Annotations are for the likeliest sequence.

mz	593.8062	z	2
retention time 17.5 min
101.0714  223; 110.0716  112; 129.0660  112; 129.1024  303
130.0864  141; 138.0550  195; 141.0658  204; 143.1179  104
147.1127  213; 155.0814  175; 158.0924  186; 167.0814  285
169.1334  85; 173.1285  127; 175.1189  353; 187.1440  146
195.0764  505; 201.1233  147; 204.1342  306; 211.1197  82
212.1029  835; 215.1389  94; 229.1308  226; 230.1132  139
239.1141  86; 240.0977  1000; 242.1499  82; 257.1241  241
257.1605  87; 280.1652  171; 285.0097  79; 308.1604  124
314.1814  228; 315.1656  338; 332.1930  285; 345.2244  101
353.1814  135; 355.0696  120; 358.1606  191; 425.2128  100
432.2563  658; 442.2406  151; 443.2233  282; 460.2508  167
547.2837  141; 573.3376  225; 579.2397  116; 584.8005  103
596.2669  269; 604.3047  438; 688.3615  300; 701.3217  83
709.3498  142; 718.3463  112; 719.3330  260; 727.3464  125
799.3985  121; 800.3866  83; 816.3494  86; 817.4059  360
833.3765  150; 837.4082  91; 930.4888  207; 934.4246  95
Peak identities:
147.1127,y1
204.1342,y2
332.1930,y3
460.2508,y4
573.3376,y5
688.3615,y6
817.4059,y7
930.4888,y8
257.1241,b2
129.1024,y1-H2O
130.0864,y1-NH3
314.1814,y3-H2O
315.1656,y3-NH3
442.2406,y4-H2O
443.2233,y4-NH3
799.3985,y7-H2O
239.1141,b2-H2O
240.0977,b2-NH3
353.1814,b3-NH3
596.2669,b5-H2O
709.3498,b6-H2O
837.4082,b7-H2O
158.0924,a1
229.1308,a2
584.8005,prec-H2O²⁺
242.1499,int. IQ
358.1606,int. LED
101.0714,imm Q
Sequence: [Carbamidomethyl]-QALEDIQQGK
Probability correct: 35%
Precursor neutral mass: 1185.598 Da

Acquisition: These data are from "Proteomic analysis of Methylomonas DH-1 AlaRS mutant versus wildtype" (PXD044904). Organism: Methylomonas sp. Sample details: strain: DH-1; material: cells; medium: nitrate mineral salts medium with 20% methane. Proteolytic enzyme: trypsin. Instrument: Q Exactive Plus; fragmentation: HCD.